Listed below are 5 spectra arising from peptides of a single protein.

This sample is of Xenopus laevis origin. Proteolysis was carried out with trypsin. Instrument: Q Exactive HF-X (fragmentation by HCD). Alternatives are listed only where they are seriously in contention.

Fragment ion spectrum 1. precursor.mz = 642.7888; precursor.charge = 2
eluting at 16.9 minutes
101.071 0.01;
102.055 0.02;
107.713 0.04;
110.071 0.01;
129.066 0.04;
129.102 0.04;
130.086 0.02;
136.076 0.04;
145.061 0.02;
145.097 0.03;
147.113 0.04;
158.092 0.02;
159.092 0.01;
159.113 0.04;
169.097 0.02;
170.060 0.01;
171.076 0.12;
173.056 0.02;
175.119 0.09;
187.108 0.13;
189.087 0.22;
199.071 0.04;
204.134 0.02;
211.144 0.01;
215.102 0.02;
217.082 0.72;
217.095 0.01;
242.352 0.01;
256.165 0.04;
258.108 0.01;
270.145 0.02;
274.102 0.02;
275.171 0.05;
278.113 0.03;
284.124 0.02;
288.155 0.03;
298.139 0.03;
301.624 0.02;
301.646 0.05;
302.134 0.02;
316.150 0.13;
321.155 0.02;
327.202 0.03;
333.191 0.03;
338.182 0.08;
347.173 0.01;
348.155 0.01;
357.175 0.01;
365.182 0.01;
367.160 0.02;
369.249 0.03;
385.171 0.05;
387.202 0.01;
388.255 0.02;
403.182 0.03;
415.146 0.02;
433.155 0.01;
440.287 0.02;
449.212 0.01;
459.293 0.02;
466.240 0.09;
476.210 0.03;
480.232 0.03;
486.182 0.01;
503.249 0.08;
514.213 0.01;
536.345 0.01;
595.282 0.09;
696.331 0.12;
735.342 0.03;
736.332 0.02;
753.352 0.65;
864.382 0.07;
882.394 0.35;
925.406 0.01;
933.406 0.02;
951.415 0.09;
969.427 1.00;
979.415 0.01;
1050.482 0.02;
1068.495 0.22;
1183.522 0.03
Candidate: TDVSEGTEQYR (99%)
Peaks accounted for: 101.071 immonium Q | 102.055 immonium E | 136.076 immonium Y | 158.092 y1-NH3 | 159.113 int. VS-CO | 169.097 int. VS-H2O | 175.119 y1 | 187.108 int. VS | 189.087 a2 | 199.071 b2-H2O | 215.102 int. DV | 217.082 b2 | 258.108 int. EQ | 274.102 int. SEG | 284.124 int. DVS-H2O | 288.155 a3 | 298.139 b3-H2O | 302.134 int. DVS | 316.150 b3 | 321.155 y2-NH3 | 338.182 y2 | 385.171 b4-H2O | 403.182 b4 | 449.212 y3-NH3 | 466.240 y3 | 476.210 y8-H2O^2 | 514.213 b5-H2O | 595.282 y4 | 696.331 y5 | 735.342 y6-H2O | 736.332 y6-NH3 | 753.352 y6 | 864.382 y7-H2O | 882.394 y7 | 951.415 y8-H2O | 969.427 y8 | 1050.482 y9-H2O | 1068.495 y9 | 1183.522 y10

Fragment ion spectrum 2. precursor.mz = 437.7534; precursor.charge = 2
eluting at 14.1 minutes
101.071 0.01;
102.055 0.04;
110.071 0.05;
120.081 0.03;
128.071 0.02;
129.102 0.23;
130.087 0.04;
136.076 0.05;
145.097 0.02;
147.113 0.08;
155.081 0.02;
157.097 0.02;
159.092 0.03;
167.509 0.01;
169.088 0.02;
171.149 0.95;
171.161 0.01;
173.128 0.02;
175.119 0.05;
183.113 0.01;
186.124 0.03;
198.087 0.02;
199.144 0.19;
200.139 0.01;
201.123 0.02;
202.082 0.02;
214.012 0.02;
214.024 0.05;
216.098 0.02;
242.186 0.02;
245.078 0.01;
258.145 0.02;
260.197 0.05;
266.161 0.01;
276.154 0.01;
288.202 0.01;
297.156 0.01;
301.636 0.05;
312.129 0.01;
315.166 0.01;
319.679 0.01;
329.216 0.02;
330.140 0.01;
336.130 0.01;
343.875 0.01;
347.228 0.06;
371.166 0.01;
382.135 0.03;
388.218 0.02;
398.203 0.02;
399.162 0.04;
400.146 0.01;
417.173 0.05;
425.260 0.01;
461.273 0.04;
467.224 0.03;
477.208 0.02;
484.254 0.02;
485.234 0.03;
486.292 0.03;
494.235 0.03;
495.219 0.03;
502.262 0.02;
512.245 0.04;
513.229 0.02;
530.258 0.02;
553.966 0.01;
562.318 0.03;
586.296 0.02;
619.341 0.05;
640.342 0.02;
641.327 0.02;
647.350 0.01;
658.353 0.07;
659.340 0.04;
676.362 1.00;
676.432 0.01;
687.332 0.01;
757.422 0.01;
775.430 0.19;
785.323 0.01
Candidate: VVGGTNSLK (99%)
Peaks accounted for: 129.102 y1-H2O | 130.087 y1-NH3 | 147.113 y1 | 157.097 int. VG | 171.149 a2 | 173.128 int. SL-CO | 183.113 int. SL-H2O | 198.087 int. TN-H2O | 199.144 b2 | 201.123 int. SL | 202.082 int. NS | 216.098 int. TN | 242.186 y2-H2O | 260.197 y2 | 297.156 int. NSL-H2O | 315.166 int. NSL | 329.216 y3-H2O | 330.140 int. GGTN | 347.228 y3 | 388.218 y8^2 | 461.273 y4 | 562.318 y5 | 619.341 y6 | 658.353 y7-H2O | 659.340 y7-NH3 | 676.362 y7 | 757.422 y8-H2O | 775.430 y8

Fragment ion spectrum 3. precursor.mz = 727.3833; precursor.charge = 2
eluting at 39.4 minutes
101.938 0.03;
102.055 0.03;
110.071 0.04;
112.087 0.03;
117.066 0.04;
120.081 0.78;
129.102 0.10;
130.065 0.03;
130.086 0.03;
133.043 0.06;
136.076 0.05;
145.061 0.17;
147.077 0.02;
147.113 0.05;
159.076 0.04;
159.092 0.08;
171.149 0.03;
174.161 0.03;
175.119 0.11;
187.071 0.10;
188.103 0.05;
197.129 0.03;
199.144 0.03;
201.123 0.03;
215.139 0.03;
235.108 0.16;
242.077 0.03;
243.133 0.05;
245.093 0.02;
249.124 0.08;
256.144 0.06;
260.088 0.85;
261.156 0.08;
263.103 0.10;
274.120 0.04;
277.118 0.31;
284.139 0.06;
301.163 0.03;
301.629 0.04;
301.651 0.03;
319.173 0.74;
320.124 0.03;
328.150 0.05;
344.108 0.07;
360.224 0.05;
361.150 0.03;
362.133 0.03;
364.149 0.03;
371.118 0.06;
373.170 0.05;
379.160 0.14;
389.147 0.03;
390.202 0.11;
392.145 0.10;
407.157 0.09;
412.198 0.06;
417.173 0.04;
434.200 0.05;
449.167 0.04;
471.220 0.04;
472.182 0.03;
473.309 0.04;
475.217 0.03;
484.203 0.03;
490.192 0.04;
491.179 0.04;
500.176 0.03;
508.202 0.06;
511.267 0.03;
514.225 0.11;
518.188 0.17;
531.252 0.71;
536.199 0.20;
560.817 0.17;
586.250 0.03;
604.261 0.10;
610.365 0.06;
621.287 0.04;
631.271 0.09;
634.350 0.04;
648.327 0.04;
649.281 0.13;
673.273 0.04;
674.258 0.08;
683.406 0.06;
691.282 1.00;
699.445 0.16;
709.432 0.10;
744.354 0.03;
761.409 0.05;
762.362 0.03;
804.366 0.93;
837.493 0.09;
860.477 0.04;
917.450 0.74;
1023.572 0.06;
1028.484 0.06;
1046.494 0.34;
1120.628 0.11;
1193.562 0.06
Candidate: GEFPWQVHLVNK (99%)
Peaks accounted for: 102.055 immonium E | 110.071 immonium H | 120.081 immonium F | 129.102 y1-H2O | 130.086 y1-NH3 | 147.113 y1 | 159.076 a2 | 159.092 immonium W | 187.071 b2 | 261.156 y2 | 360.224 y3 | 473.309 y4 | 560.817 y9^2 | 610.365 y5 | 634.350 y10^2 | 709.432 y6 | 837.493 y7 | 1023.572 y8 | 1120.628 y9
Apparently also in the isolation window: SGDFELLC(+57.02)PDGSR (2+, m/z 726.83): 145.061 b2 | 175.119 y1 | 260.088 b3 | 319.173 y3 | 407.157 b4 | 434.200 y4 | 531.252 y5 | 536.199 b5 | 649.281 b6 | 691.282 y6 | 762.362 b7 | 804.366 y7 | 917.450 y8 | 1046.494 y9 | 1193.562 y10

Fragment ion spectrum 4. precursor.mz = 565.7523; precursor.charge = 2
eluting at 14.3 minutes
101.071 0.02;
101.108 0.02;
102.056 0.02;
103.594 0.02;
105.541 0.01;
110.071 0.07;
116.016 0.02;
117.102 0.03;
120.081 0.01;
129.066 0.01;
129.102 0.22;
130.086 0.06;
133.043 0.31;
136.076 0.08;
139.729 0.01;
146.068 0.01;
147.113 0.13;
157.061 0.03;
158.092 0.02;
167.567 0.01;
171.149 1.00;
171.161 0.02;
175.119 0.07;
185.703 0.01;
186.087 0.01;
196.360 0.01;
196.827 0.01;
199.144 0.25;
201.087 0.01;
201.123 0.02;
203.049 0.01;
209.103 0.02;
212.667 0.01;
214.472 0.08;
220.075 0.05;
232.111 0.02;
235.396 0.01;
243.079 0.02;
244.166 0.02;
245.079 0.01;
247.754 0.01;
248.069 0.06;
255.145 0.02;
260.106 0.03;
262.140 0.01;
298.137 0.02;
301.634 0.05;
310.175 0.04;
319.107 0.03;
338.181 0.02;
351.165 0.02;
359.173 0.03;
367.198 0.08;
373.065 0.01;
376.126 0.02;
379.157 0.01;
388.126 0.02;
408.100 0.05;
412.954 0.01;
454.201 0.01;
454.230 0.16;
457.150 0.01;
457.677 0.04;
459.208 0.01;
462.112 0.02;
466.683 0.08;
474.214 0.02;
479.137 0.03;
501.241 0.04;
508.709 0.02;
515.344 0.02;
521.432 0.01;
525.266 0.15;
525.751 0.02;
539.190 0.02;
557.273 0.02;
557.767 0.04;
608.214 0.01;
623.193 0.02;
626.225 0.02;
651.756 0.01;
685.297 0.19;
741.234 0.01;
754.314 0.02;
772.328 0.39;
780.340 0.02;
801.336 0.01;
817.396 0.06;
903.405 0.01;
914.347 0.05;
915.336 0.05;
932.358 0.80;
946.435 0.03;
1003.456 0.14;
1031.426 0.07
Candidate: VVC(+57.02)SC(+57.02)ASGYK (99%)
Peaks accounted for: 101.108 immonium K | 129.102 y1-H2O | 130.086 y1-NH3 | 133.043 immonium C(cam) | 136.076 immonium Y | 147.113 y1 | 171.149 a2 | 199.144 b2 | 220.075 int. C(+57.02)S-CO | 232.111 int. VC(+57.02)-CO | 248.069 int. C(+57.02)S | 260.106 int. VC(+57.02) | 310.175 y2 | 319.107 int. SC(+57.02)A | 359.173 b3 | 367.198 y3 | 376.126 int. C(+57.02)ASG | 408.100 int. C(+57.02)SC(+57.02) | 454.230 y4 | 457.677 y8-H2O^2 | 466.683 y8^2 | 479.137 int. C(+57.02)SC(+57.02)A | 525.266 y5 | 685.297 y6 | 754.314 y7-H2O | 772.328 y7 | 914.347 y8-H2O | 915.336 y8-NH3 | 932.358 y8 | 1031.426 y9

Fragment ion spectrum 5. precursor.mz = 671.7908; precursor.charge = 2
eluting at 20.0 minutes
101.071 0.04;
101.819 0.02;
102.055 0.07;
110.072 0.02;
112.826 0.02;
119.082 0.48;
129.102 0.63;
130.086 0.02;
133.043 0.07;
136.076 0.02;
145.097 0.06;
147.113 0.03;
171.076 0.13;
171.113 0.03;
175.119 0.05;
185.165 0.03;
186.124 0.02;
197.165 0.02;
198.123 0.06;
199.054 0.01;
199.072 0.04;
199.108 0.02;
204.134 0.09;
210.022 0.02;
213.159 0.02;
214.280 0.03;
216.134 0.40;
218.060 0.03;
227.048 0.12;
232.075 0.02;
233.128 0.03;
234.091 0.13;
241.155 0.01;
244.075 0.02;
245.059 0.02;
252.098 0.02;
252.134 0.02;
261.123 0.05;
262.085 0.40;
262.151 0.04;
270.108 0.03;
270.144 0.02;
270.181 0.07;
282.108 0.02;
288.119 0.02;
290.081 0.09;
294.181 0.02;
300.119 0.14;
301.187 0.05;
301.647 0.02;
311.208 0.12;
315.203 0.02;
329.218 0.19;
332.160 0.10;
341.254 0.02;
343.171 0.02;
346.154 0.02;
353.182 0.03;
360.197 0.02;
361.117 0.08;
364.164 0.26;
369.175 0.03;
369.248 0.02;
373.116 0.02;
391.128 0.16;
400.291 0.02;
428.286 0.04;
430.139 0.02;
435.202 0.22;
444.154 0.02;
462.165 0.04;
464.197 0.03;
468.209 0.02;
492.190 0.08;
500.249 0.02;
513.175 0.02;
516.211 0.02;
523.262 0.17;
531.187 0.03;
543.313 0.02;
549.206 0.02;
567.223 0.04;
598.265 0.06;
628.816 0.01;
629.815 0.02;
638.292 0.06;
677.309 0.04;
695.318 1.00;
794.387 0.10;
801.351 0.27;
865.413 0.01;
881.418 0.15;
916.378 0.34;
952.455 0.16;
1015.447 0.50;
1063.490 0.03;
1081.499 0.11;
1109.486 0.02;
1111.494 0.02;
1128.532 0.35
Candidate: TC(+57.02)EASVPYAC(+57.02)GK (99%)
Peaks accounted for: 102.055 immonium E | 129.102 y1-H2O | 130.086 y1-NH3 | 133.043 immonium C(cam) | 136.076 immonium Y | 147.113 y1 | 186.124 y2-H2O | 204.134 y2 | 234.091 a2 | 244.075 b2-H2O | 262.085 b2 | 270.108 int. EAS-H2O | 288.119 int. EAS | 332.160 int. PYA | 346.154 y3-H2O | 361.117 int. C(+57.02)EA | 364.164 y3 | 373.116 b3-H2O | 391.128 b3 | 435.202 y4 | 444.154 b4-H2O | 462.165 b4 | 492.190 int. PYAC(+57.02) | 531.187 b5-H2O | 598.265 y5 | 695.318 y6 | 794.387 y7 | 881.418 y8 | 952.455 y9 | 1063.490 y10-H2O | 1081.499 y10
Apparently also in the isolation window: SKIVDYDYNAR (2+, m/z 672.33): 175.119 y1 | 216.134 b2 | 329.218 b3 | 360.197 y3 | 428.286 b4 | 523.262 y4 | 543.313 b5 | 638.292 y5 | 801.351 y6 | 916.378 y7 | 1015.447 y8 | 1128.532 y9

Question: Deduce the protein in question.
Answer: Coagulation factor IX (f9.L, A0A1L8F826).

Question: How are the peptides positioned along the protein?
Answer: VVCSCASGYK (148-157), TCEASVPYACGK (164-175), VVGGTNSLK (228-236), GEFPWQVHLVNK (237-248), TDVSEGTEQYR (286-296).

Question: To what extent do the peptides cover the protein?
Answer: 12% of the protein: 54 of 463 residues.